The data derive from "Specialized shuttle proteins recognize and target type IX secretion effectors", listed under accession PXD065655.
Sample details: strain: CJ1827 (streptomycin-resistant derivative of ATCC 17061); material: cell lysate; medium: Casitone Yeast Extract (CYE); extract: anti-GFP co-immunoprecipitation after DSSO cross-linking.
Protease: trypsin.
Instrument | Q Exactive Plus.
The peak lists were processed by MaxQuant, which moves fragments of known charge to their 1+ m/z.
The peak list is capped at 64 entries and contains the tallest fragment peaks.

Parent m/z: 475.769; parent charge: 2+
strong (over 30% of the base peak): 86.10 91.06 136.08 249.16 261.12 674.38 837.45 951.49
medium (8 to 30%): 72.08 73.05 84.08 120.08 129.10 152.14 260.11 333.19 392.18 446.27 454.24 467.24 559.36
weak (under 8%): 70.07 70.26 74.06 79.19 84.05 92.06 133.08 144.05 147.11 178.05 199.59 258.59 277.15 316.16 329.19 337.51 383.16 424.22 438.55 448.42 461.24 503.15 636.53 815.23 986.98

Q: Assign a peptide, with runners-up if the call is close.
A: LYDLIWK (prob. 99%)

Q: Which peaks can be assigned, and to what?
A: 147.11: y1; 333.19: y2; 446.27: y3; 559.36: y4; 674.38: y5; 837.45: y6; 277.15: b2; 392.18: b3; 129.10: y1-H2O; 316.16: y2-NH3; 329.19: y5-NH3^2; 249.16: a2; 84.08: Imm-K-NH3; 86.10: Imm-L/I; 136.08: Imm-Y

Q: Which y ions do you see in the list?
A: y1, y2, y3, y4, y5 and y6.

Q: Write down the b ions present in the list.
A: b2 and b3.